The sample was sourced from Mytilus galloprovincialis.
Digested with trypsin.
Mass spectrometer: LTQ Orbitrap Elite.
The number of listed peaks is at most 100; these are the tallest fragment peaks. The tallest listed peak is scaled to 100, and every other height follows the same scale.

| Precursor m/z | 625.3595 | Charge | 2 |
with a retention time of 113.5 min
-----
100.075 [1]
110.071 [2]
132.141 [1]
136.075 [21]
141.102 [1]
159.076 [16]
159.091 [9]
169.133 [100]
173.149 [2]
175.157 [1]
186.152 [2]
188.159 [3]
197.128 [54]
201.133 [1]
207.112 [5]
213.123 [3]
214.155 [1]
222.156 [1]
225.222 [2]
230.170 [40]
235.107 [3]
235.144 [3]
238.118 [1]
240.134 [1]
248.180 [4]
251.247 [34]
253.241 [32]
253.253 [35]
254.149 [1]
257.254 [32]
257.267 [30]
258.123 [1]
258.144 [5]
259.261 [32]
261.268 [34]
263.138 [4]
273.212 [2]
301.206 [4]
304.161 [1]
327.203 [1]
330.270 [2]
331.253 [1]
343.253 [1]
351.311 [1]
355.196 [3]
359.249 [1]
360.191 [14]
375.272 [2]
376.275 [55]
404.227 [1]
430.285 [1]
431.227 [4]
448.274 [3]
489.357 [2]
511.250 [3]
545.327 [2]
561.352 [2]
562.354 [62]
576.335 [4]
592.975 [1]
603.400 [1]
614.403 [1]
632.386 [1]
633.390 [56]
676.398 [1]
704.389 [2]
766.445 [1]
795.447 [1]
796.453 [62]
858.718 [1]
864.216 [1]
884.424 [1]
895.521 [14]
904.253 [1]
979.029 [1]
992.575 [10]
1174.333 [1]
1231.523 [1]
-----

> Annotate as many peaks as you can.
imm Y 136.075, b2 159.076, imm W 159.091, whole tag 230.170, b3-H2O 240.134, internal-GVP 254.149, b3 258.144, a4 327.203, b4 355.196, y1-NH3 359.249, internal-PVY 360.191, y1 376.275, internal-PVYA 431.227, y2-NH3 545.327, y2 562.354, y3 633.390, y4 796.453, y5 895.521, y6 992.575

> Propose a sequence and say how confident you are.
TGVPVYAWK(tmt) (99%)

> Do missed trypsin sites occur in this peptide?
No, none.

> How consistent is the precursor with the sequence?
The theoretical value, m/z 625.3608, yields a relative error of -2.0 ppm.

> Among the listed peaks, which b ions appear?
b2, b3 and b4.

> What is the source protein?
Adenosylhomocysteinase (MGAL_10B091492, A0A8B6DSL8), residues 95 to 103.